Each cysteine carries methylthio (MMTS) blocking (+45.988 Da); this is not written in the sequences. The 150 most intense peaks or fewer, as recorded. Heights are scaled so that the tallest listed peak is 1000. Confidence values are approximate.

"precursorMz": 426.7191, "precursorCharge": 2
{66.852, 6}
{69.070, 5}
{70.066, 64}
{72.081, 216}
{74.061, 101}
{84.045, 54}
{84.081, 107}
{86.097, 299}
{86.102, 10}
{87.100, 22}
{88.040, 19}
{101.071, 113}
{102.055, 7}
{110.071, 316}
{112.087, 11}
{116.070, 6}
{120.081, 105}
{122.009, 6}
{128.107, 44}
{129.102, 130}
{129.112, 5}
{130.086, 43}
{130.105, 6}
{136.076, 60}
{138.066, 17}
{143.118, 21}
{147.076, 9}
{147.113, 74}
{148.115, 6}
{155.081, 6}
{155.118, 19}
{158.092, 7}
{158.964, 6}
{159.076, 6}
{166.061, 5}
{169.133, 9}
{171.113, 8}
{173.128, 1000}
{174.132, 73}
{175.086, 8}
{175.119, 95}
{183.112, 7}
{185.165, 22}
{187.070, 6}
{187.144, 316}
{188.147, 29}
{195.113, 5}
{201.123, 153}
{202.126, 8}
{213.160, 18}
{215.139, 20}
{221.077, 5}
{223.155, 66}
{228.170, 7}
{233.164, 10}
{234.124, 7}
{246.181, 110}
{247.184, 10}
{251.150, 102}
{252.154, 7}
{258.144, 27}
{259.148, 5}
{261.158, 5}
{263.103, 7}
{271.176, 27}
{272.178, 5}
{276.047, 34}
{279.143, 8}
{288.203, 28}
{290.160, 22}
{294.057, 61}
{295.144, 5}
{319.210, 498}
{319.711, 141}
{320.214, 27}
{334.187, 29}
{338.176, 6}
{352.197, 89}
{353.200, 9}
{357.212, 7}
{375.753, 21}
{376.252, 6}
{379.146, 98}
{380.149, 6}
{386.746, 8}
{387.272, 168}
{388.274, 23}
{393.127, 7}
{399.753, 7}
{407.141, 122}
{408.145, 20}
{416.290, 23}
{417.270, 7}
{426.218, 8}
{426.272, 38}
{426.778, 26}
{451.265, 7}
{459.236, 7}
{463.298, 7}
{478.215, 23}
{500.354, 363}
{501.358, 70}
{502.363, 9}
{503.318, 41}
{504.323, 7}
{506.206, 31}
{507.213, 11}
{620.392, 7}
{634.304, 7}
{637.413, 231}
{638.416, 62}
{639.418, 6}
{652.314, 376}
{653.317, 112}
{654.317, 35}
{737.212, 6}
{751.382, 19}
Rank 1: TVCSGLVK
Est. probability: 99%
Lower-ranked matches: none close
Mods: only the fixed ones
Calculated mass: 851.4245 Da
Error: -1.0 ppm
Share of listed intensity explained: 47%
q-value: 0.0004
From protein: tRNA-aminoacylation cofactor ARC1 (ARC1, P46672)
Protein's organism: Saccharomyces cerevisiae
Precursor neutral mass: 851.424 Da
Residues whose order the peaks leave open: G5-L6
Matched peaks: 72.08: imm. V; 74.06: a_1+; 84.08: imm. K-NH3; 86.10: imm. L/I; 87.10: imm. L/I 13C; 129.10: y_1-H2O+; 130.09: y_1-NH3+; 130.11: y_1-H2O+ 13C; 143.12: int GL-CO; 147.11: y_1+; 148.12: y_1+ 13C; 171.11: int GL; 173.13: a_2+; 174.13: a_2+ 13C; 183.11: b_2-H2O+; 185.17: int LV-CO; 201.12: b_2+; 202.13: b_2+ 13C; 213.16: int LV; 228.17: y_2-H2O+; 246.18: y_2+; 247.18: y_2+ 13C; 258.14: int SGL; 259.15: int SGL 13C; 276.05: int CSG-H2O; 294.06: int CSG; 357.21: int SGLV; 393.13: int VCSG; 407.14: int CSGL; 408.15: int CSGL 13C; 416.29: y_4+; 503.32: y_5+; 504.32: y_5+ 13C; 634.30: y_6-H2O+; 652.31: y_6+; 653.32: y_6+ 13C; 654.32: y_6+ 13C2; 751.38: y_7+

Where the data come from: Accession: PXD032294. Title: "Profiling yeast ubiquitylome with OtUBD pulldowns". Biological source: Saccharomyces cerevisiae. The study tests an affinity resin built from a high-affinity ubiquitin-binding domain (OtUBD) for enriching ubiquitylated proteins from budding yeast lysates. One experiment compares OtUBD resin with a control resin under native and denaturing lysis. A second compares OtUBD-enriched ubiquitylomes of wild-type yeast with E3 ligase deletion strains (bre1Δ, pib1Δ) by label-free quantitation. The sample: material: whole cell lysate, affinity pulldown eluate; medium: YPD; time: mid-exponential phase. Digestion protease: trypsin. These spectra were measured on Q Exactive.